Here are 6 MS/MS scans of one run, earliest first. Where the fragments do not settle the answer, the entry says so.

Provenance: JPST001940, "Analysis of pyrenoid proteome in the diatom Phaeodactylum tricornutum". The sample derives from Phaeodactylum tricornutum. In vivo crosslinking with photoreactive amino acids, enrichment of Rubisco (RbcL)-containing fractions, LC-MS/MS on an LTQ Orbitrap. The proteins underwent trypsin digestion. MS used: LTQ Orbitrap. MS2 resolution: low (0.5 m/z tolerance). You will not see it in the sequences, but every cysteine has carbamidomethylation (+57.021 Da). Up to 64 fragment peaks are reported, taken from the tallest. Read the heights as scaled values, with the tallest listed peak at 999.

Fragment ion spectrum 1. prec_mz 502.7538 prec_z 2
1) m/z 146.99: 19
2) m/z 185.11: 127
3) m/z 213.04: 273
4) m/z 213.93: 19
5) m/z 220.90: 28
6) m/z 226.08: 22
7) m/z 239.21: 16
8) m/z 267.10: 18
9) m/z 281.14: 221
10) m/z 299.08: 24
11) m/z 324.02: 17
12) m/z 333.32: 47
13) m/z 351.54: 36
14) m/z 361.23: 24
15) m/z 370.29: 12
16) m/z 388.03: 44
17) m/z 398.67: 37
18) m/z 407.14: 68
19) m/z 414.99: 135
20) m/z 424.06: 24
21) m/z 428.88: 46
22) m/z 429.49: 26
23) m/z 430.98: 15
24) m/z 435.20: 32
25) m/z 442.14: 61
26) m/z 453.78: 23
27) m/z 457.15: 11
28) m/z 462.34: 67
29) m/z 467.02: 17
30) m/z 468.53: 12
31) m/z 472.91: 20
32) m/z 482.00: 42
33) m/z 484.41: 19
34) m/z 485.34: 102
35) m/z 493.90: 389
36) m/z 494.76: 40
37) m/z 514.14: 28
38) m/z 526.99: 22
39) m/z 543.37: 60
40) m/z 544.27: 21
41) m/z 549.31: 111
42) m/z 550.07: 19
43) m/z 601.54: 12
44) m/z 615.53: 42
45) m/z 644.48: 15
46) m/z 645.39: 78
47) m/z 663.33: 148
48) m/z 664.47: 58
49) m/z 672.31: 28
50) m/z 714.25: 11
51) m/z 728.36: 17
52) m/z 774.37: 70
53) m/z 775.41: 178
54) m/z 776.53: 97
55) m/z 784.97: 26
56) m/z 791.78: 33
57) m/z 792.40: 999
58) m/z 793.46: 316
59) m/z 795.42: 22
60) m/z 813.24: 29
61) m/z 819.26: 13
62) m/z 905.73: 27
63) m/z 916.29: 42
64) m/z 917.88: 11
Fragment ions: 333.32 is y3, 462.34 is y4, 549.31 is y5, 663.33 is y6, 792.40 is y7, 213.04 is b2, 543.37 is b5, 672.31 is b6, 645.39 is y6-H2O, 774.37 is y7-H2O, 775.41 is y7-NH3, 185.11 is a2, 493.90 is p-H2O²⁺, 544.27 is b5 M+1, 664.47 is y6 M+1, 776.53 is y7-NH3 M+1, 793.46 is y7 M+1
ID: VIENSEGTR (confidence 95%)
Explained intensity: 66%
Backbone bonds with an ion: 5 of 8
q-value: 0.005
Measured neutral mass: 1003.493 Da
Stretches of unproven order: V1-I2, G7-R9

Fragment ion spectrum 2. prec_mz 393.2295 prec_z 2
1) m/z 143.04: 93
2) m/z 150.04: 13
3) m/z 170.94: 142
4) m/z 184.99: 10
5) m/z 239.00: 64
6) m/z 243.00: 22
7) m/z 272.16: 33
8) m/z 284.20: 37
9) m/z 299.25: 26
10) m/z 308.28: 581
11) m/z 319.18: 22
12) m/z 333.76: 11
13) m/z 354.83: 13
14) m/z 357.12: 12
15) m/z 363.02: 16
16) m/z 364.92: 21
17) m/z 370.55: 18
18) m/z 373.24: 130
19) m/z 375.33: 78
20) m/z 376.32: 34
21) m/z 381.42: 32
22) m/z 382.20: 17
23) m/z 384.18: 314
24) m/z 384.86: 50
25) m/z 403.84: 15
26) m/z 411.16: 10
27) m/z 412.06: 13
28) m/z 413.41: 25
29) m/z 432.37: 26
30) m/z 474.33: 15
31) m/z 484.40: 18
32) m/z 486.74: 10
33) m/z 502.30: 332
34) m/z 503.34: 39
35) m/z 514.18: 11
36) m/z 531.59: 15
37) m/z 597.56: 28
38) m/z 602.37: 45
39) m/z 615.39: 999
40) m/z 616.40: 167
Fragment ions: 272.16 is y2, 373.24 is y3, 502.30 is y4, 615.39 is y5, 308.28 is y5²⁺, 170.94 is b2, 284.20 is b3, 143.04 is a2, 384.18 is p-H2O²⁺, 503.34 is y4 M+1, 616.40 is y5 M+1
ID: AVIETPR (confidence 90%)
Explained intensity: 81%
Backbone bonds with an ion: 4 of 6
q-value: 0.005
Measured neutral mass: 784.444 Da
Stretches of unproven order: A1-V2, P6-R7

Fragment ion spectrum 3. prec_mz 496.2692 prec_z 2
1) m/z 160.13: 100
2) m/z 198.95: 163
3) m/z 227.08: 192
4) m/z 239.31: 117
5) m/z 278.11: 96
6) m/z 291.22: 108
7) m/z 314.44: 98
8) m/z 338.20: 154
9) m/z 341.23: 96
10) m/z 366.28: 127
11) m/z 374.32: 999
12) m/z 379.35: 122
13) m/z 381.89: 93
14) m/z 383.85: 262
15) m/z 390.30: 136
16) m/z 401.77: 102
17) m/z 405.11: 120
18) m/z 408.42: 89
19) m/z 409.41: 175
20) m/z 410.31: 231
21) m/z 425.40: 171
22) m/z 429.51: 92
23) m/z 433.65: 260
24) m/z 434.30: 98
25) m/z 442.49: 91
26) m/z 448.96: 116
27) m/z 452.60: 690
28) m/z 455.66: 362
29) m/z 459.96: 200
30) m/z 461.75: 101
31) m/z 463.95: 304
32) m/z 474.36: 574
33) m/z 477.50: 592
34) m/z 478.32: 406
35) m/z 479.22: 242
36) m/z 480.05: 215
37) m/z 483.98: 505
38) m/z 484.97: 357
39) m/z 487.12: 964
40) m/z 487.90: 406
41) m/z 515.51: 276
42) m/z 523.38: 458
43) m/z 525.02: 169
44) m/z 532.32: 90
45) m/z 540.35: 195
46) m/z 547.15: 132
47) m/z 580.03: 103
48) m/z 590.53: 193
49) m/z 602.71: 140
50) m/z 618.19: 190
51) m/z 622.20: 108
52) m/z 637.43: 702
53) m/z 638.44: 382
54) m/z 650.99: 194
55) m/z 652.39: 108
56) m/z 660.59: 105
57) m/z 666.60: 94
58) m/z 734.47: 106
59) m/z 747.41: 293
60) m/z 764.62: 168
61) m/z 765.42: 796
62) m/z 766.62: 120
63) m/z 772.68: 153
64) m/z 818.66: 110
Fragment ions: 338.20 is y2, 523.38 is y4, 637.43 is y5, 765.42 is y6, 540.35 is b5, 434.30 is y3-H2O, 487.12 is p-H2O²⁺, 638.44 is y5 M+1
ID: LLQNANYR (confidence 80%) or anything else (confidence 20%)
Measured neutral mass: 990.524 Da

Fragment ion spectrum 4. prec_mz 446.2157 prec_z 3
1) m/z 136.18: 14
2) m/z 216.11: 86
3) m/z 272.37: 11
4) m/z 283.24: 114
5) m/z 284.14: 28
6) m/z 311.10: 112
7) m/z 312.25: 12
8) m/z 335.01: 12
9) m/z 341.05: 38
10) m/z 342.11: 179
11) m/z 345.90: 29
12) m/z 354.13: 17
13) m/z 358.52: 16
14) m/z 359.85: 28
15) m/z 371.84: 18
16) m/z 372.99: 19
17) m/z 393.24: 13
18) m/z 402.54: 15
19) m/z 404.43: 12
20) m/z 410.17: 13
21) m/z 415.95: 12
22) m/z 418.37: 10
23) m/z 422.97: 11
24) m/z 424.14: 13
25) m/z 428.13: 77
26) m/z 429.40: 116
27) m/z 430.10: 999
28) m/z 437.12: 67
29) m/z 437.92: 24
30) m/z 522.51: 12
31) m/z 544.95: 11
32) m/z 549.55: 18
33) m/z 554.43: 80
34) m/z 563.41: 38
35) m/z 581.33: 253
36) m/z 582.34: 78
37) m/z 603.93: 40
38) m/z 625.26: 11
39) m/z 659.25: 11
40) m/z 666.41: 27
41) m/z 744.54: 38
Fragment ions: nothing assigned
ID: no confident match
Measured neutral mass: 1335.625 Da

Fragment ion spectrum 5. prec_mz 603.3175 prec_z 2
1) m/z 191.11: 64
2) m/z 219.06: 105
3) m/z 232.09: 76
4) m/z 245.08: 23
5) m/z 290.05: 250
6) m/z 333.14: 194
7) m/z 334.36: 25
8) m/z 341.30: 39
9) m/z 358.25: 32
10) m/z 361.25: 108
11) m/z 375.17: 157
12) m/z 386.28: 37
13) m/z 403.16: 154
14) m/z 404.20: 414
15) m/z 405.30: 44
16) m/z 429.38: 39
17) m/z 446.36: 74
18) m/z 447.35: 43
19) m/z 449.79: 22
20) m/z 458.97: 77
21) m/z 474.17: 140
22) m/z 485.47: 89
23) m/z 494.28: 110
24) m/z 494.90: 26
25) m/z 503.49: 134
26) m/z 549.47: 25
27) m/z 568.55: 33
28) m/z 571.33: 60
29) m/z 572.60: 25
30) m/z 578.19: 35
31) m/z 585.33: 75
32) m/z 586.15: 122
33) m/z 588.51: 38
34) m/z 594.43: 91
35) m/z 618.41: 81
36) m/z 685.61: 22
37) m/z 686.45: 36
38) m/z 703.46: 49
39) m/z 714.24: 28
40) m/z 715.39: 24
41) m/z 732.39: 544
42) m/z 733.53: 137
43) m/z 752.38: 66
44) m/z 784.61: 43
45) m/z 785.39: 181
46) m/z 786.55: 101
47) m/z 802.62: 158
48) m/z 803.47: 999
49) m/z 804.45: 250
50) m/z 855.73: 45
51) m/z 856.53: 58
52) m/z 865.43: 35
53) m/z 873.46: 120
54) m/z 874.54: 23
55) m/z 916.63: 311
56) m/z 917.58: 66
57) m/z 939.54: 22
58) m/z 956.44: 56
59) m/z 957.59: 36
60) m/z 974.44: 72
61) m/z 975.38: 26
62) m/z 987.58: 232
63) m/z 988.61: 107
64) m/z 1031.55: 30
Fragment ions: 232.09 is y2, 333.14 is y3, 404.20 is y4, 503.49 is y5, 618.41 is y6, 732.39 is y7, 803.47 is y8, 916.63 is y9, 987.58 is y10, 494.28 is y10²⁺, 219.06 is b2, 290.05 is b3, 403.16 is b4, 474.17 is b5, 588.51 is b6, 703.46 is b7, 802.62 is b8, 873.46 is b9, 974.44 is b10, 1031.55 is b11, 571.33 is b6-NH3, 686.45 is b7-NH3, 856.53 is b9-NH3, 956.44 is b10-H2O, 191.11 is a2, 375.17 is a4, 446.36 is a5, 485.47 is y10-H2O²⁺ or y5-H2O, 785.39 is b8-NH3 or y8-H2O, 594.43 is p-H2O²⁺, 405.30 is y4 M+1, 733.53 is y7 M+1, 804.45 is y8 M+1, 874.54 is b9 M+1, 917.58 is y9 M+1, 975.38 is b10 M+1, 988.61 is y10 M+1
ID: AFAIANDVATGR (confidence 99%)
Explained intensity: 83%
Backbone bonds with an ion: 10 of 11
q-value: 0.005
Measured neutral mass: 1204.620 Da
Stretches of unproven order: A1-F2

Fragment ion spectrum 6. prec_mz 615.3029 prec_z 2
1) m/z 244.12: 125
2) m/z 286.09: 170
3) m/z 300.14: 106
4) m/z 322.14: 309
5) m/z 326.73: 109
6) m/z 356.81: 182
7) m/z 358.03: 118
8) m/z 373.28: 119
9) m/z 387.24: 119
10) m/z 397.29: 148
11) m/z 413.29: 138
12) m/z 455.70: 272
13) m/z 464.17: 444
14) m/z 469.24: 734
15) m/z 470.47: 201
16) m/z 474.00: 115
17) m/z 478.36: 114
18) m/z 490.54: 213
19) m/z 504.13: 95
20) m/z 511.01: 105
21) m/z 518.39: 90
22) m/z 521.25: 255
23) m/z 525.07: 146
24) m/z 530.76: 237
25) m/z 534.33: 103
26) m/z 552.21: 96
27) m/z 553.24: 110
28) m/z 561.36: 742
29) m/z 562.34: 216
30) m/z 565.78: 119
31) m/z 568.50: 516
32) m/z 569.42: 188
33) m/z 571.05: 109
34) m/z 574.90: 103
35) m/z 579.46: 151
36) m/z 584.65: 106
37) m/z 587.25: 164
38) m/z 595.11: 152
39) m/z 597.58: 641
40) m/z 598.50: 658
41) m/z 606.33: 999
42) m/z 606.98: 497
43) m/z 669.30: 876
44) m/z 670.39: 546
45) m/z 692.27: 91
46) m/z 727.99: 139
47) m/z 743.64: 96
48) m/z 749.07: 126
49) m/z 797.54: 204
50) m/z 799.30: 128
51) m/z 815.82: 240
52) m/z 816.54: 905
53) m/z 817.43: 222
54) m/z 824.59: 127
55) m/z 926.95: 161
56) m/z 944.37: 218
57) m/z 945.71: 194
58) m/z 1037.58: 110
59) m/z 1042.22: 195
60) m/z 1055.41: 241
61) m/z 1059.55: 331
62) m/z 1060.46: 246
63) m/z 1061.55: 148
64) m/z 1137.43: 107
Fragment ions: 322.14 is y2, 469.24 is y3, 568.50 is y4, 669.30 is y5, 816.54 is y6, 944.37 is y7, 1059.55 is y8, 565.78 is y9²⁺, 286.09 is b3, 561.36 is b5, 1055.41 is b9, 397.29 is b4-NH3, 1037.58 is b9-H2O, 606.33 is p-H2O²⁺, 562.34 is b5 M+1, 569.42 is y4 M+1, 817.43 is y6 M+1, 1060.46 is y8 M+1
ID: VADQFTVM[Oxidation]FR (confidence 99%)
Explained intensity: 46%
Backbone bonds with an ion: 9 of 9
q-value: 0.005
Measured neutral mass: 1228.591 Da
Stretches of unproven order: none